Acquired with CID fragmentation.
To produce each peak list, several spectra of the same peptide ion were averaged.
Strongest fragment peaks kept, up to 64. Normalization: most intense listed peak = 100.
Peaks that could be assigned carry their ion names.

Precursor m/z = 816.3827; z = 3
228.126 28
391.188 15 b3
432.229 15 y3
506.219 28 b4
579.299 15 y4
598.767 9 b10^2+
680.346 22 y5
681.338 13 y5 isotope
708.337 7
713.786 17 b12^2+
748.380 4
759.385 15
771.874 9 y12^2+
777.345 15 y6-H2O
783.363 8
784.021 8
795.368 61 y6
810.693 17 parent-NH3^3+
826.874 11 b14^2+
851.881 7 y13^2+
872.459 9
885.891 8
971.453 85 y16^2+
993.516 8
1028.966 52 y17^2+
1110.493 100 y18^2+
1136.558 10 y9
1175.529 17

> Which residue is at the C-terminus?
That is arginine (R).

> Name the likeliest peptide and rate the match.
{"VQYDPAAC(+57.02)KYDDLLDTFWAR": 0.99}

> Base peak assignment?
The peak at m/z 1110.493 comes from y18^2+, that is, the last 18 residues (YDPAACKYDDLLDTFWAR), charge 2+.